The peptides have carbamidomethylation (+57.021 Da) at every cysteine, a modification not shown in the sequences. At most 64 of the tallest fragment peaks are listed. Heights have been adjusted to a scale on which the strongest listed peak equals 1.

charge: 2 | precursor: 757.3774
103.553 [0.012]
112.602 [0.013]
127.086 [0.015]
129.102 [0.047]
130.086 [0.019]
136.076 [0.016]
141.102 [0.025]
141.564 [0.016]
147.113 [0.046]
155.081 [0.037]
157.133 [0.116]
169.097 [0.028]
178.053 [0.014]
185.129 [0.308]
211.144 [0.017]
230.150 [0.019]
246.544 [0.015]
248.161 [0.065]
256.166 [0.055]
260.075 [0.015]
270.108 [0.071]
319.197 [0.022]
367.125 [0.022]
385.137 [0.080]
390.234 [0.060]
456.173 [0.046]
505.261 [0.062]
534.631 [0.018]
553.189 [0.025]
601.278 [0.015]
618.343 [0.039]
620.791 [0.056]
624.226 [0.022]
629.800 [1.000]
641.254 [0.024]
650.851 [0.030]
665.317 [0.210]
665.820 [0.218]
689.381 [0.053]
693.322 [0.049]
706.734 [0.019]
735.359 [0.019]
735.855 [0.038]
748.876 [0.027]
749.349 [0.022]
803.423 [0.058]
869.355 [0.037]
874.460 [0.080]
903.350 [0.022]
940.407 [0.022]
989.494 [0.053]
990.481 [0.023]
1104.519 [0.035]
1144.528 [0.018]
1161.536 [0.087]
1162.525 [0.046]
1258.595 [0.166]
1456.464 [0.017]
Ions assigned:
m/z 127.086: internal PG-28
m/z 129.102: y(1)-18
m/z 130.086: y(1)-17
m/z 141.102: internal AP-28
m/z 147.113: y(1)
m/z 155.081: internal PG
m/z 157.133: a(2)
m/z 169.097: internal AP
m/z 185.129: b(2)
m/z 230.150: y(2)-18
m/z 248.161: y(2)
m/z 256.166: b(3)
m/z 270.108: internal PGD
m/z 319.197: y(3)
m/z 385.137: internal PGDD
m/z 390.234: y(4)
m/z 456.173: internal PGDDA
m/z 505.261: y(5)
m/z 618.343: y(6)
m/z 620.791: y(13)-18(2+)
m/z 629.800: y(13)(2+)
m/z 665.317: y(14)(2+)
m/z 665.820: y(14)(2+) M+1
m/z 689.381: y(7)
m/z 693.322: b(8)-18
m/z 748.876: parent-17(2+)
m/z 803.423: y(8)
m/z 874.460: y(9)
m/z 989.494: y(10)
m/z 1104.519: y(11)
m/z 1144.528: y(12)-17
m/z 1161.536: y(12)
m/z 1258.595: y(13)
Rank 1: ALAPGDDANAIDAATK
Chance of being right: 0.99
Precursor error: -1.2 ppm
Cleavages seen: 14 of 15
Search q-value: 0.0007
Organism: Burkholderia thailandensis
Order not fixed by the main ion series: A1-L2

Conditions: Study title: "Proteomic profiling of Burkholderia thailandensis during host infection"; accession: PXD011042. Species in the dataset: Homo sapiens and Burkholderia thailandensis. Sample conditions: extract: total lysate (input); fraction: gel band 9. Proteins were digested with trypsin. Acquisition was done on Q Exactive.